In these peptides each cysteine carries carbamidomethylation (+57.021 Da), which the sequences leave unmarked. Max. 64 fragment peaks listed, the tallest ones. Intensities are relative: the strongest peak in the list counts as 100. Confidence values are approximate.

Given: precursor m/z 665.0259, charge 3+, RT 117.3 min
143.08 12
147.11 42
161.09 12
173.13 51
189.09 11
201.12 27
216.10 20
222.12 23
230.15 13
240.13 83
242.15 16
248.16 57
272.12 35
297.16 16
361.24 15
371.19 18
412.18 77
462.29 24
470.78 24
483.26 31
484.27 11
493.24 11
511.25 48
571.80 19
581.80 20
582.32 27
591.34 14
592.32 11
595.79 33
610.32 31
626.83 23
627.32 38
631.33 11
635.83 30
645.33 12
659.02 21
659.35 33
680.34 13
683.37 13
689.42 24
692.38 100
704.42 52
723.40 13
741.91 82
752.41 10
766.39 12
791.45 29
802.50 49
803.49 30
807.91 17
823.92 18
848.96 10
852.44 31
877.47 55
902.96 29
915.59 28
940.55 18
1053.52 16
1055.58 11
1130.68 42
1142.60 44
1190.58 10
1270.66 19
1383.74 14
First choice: [Gln->pyro-Glu]-QKGDVVLQSDHVIETLTK (prob. 99%)
Modifications: cyclisation to pyroglutamate on the N-terminus
Intensity explained: 77%
Bonds covered: 16 of 17
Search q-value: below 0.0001
Source protein: Unconventional myosin-Ic (MYO1C, O00159)
Protein positions: 988-1005
Species: Homo sapiens
Stretches of unproven order: Q1-K2
Identified fragments:
692.38  y12++
240.13  b2
741.91  y13++
412.18  b4
248.16  y2
877.47  y16++
704.42  y6
511.25  b5
1142.60  y10
147.11  y1
627.32  y11-NH3++
272.12  internal GDV
595.79  b11++
659.35  prec-NH3+++
610.32  b6
483.26  a5
803.49  y7
635.83  y11++
791.45  y14++
582.32  a6
470.78  y8++
462.29  y4
222.12  b2-H2O
626.83  y11-H2O++
659.02  prec-H2O+++
216.10  internal QS
1270.66  y11
571.80  y10++
371.19  internal GDVV
940.55  y8
807.91  b15-H2O++
1053.52  b10
242.15  internal LQ
297.16  b3
361.24  y3
591.34  y5
1383.74  y12
723.40  b7
230.15  y2-H2O
683.37  y12-H2O++
766.39  b14++
645.33  b12++
493.24  b5-H2O
1055.58  y9
1190.58  b11
848.96  y15++

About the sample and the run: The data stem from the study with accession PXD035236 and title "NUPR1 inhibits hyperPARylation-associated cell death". Sample organism: Homo sapiens. Conditions of this sample: strain: MiaPaCa-2; material: cell lysate immunoprecipitate; genotype: Flag-NUPR1 overexpression; treatment: glucose starvation; time: 24 h; extract: anti-Flag immunoprecipitation. Digestion enzyme: trypsin. Instrument used: Q Exactive Plus. Fragmentation used: HCD.